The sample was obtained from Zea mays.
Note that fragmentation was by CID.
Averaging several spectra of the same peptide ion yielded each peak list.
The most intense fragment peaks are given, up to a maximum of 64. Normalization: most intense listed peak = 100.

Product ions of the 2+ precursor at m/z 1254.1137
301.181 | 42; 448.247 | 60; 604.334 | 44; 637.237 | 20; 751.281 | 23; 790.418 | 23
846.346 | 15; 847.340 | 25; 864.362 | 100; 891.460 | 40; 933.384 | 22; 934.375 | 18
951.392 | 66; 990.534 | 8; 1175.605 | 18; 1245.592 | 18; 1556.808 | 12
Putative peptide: DGETFSNISPNAVNAVTWGVFPGK (probable)
Matched intensity: 100% | Bonds covered: 11 of 23 | From protein: Methylenetetrahydrofolate reductase (NADH) 1 (Q9SE94) | Order not fixed by the main ion series: D1-S6, P10-V13, N14-A15, G19-V20, P22-K24
Assignments:
- 301.18: y3
- 448.25: y4
- 604.33: y6
- 790.42: y7
- 891.46: y8
- 990.53: y9
- 1175.61: y11
- 1556.81: y15
- 637.24: b6
- 751.28: b7
- 864.36: b8
- 951.39: b9
- 846.35: b8-H2O
- 847.34: b8-NH3
- 933.38: b9-H2O
- 934.38: b9-NH3
- 1245.59: p-NH3++